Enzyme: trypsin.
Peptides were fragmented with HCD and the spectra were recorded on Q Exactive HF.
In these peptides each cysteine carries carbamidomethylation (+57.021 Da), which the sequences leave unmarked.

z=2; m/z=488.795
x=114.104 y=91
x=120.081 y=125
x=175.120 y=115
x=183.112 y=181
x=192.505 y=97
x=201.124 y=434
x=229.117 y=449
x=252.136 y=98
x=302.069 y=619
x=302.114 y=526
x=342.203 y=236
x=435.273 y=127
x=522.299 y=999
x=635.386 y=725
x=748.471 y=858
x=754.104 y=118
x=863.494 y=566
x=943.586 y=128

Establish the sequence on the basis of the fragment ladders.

The precursor ion (m/z 488.795, charge 2+) has a neutral mass of 975.575 Da.

y ladder, read from the C-terminal end, beginning with water plus a proton (19.018):
y1 175.120: +156.102 = R
y3 435.273: +260.153 = a gap that could be F + L/I
y4 522.299: +87.026 = S
y5 635.386: +113.087 = L/I
y6 748.471: +113.085 = L/I
y7 863.494: +115.023 = D
The last y ion falls 113.09 short of MH+, which corresponds to L/I

Here is the b series, read from the N-terminus and starting from a proton (1.007):
b2 229.117: +228.110 = a gap that could be D + L/I, or E + V, or M + P
b3 342.203: +113.086 = L/I

These steps get as far as LDLLS[gap 260.153]R, leaving the gaps open. Any L could be I.

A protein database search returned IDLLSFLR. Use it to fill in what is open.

- FL: calculated 260.152, observed 260.153
Whole peptide: calculated 975.575 Da, measured 975.575.

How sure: very strong, 99%
Annotated peaks: 120.081 = imm(F); 175.120 = y1; 201.124 = a2; 229.117 = b2; 342.203 = b3; 435.273 = y3; 522.299 = y4; 635.386 = y5; 748.471 = y6; 863.494 = y7